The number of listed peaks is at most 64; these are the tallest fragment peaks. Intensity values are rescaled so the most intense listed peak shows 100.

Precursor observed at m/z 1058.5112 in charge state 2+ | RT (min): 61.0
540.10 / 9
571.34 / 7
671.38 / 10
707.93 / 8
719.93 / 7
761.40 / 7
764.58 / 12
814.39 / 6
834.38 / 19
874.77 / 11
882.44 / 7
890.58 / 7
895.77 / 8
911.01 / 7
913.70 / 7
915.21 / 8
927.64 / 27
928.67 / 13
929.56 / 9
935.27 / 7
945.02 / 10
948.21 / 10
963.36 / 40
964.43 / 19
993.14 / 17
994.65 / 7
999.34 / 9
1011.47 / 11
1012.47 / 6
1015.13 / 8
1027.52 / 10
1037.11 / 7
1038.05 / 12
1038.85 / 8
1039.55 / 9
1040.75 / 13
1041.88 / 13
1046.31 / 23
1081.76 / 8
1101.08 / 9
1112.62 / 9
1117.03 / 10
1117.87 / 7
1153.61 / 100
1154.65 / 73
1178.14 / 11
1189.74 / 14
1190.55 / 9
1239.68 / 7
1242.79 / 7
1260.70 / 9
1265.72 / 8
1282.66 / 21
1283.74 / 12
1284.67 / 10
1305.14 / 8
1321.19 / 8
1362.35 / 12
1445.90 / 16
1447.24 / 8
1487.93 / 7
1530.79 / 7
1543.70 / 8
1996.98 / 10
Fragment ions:
y10	927.64
y12	1153.61
y13	1282.66
y14	1445.90
b6	671.38
b7	834.38
b8	963.36
b10	1189.74
b14	1543.70
y11-NH3	1039.55
y13-NH3	1265.72
y19-H2O^2	993.14
y10+i	928.67
b8+i	964.43
y12+i	1154.65
b10+i	1190.55
y13+i	1283.74
Likeliest peptide: LADIEEYEPEPSLGNGGLGR (0.90)
Modifications: none
Formula: C91H142N24O34
Calculated monoisotopic mass: 2115.0120 Da
Bonds covered: 5 of 19
Taxon: Butyrivibrio fibrisolvens
Order taken from the database: L1-E6, P9-E10, P11-G14, N15-R20

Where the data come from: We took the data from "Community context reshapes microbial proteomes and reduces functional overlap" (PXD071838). The enzyme used for digestion was trypsin. The fragmentation method was CID. The fragment scans are low resolution (about ±0.5 m/z).